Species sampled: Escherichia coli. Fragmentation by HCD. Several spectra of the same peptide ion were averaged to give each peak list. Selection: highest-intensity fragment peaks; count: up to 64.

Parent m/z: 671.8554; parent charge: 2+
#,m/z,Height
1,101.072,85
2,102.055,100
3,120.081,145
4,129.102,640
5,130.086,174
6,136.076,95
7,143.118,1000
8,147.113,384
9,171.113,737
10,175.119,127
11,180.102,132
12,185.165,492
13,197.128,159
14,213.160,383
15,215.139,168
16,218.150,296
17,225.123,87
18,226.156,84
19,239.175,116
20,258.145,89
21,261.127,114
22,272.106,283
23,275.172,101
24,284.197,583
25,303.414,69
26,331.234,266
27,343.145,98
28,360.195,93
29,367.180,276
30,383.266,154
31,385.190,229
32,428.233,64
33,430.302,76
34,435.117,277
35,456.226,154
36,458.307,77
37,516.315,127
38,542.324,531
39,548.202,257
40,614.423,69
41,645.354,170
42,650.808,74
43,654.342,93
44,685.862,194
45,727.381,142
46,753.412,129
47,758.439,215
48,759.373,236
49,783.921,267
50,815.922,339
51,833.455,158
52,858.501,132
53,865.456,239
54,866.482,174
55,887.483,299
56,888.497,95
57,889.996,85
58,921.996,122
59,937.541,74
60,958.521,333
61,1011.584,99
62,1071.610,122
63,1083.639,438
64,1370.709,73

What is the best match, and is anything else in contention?
C[Pyro-carbamidomethyl]KLAELEGALQK
Est. probability: 99%

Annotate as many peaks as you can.
  147.113 y1
  275.172 y2
  516.315 y5
  645.354 y6
  758.439 y7
  887.483 y8
  958.521 y9
  1071.610 y10
  272.106 b2
  385.190 b3
  456.226 b4
  129.102 y1-H2O
  130.086 y1-NH3
  258.145 y2-NH3
  367.180 b3-H2O
  428.233 a4
  101.072 imm. Q
  102.055 imm. E
  888.497 y8 13C

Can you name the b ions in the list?
b2, b3 and b4.

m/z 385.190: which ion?
m/z 385.190, ion b3, the first 3 residues (CKL), charge 1+.

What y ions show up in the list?
y1, y2, y5, y6, y7, y8, y9 and y10.